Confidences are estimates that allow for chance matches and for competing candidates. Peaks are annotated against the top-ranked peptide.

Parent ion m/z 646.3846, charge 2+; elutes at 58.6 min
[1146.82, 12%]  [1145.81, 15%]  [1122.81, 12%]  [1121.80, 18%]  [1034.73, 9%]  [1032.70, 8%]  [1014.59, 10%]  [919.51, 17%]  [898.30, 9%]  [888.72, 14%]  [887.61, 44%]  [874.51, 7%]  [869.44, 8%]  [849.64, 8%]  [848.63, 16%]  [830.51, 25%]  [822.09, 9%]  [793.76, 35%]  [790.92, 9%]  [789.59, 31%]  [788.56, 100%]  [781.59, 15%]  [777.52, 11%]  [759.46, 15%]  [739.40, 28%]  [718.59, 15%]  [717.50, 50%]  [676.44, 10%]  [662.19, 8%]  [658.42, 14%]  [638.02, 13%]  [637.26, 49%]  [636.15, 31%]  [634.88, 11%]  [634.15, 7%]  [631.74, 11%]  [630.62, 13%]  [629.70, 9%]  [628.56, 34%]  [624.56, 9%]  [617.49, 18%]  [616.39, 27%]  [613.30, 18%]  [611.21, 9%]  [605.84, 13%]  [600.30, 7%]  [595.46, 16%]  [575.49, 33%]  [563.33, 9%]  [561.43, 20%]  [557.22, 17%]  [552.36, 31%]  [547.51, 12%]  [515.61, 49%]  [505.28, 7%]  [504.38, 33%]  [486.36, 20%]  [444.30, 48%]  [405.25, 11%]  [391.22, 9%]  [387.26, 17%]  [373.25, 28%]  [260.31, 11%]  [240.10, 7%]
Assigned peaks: y2 = 260.31 | y3 = 373.25 | y4 = 444.30 | y5 = 515.61 | y6 = 616.39 | y7 = 717.50 | y8 = 788.56 | y9 = 887.61 | y10 = 1034.73 | y11 = 1121.80 | y11^2 = 561.43 | b4 = 405.25 | b5 = 504.38 | b6 = 575.49 | b7 = 676.44 | b8 = 777.52 | b9 = 848.63 | b10 = 919.51 | b11 = 1032.70 | b12 = 1145.81 | b3-H2O = 240.10 | b4-H2O = 387.26 | b5-H2O = 486.36 | b6-H2O = 557.22 | b7-H2O = 658.42 | b8-H2O = 759.46 | b9-H2O = 830.51 | b11-H2O = 1014.59 | p-H2O^2 = 637.26 | b5 isotope = 505.28 | y7 isotope = 718.59 | y8 isotope = 789.59 | b9 isotope = 849.64 | y9 isotope = 888.72 | y11 isotope = 1122.81 | b12 isotope = 1146.82
First choice: GISFVATTAALLK
Confidence: 99%
Modifications: none
Molecular formula: C60H102N14O17
Monoisotopic mass: 1290.7547 Da
Precursor error: -0.1 ppm
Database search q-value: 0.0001
Organism: Trypanosoma brucei
Precursor neutral mass: 1290.755 Da

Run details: Species of origin: Trypanosoma brucei brucei TREU927. Recorded for this sample: strain: TREU927; material: affinity-purified mitoribosomal small subunit assembly intermediate. Protein cleavage by trypsin. Note that the instrument was LTQ Orbitrap Elite. MS2 resolution: low (0.5 m/z tolerance).